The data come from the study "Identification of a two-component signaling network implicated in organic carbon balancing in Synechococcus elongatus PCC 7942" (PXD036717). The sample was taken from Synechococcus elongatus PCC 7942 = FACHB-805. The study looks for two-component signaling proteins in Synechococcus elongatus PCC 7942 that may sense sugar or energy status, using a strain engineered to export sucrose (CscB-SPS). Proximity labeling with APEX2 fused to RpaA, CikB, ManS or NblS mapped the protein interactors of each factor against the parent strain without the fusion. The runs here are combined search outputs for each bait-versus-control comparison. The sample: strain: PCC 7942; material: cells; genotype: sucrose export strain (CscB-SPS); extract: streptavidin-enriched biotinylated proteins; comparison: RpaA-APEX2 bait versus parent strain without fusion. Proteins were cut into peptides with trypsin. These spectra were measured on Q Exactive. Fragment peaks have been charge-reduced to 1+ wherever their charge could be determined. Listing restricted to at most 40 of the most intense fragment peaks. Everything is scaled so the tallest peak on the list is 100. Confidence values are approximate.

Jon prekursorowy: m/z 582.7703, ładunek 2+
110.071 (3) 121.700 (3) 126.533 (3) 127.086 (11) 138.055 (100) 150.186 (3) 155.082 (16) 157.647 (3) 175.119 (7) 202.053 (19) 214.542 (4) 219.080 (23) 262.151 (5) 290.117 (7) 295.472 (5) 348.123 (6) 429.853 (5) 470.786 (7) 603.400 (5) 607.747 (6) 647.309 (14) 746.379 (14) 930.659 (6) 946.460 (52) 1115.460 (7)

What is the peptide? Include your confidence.
AM(+15.99)AEVQEQSR
Match probability: 99%

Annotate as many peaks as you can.
175.12,y1
262.15,y2
647.31,y5
746.38,y6
946.46,y8
219.08,b2
290.12,b3
155.08,b2-CH4SO
348.12,internal M(+15.99)AE

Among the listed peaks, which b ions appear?
b2 and b3.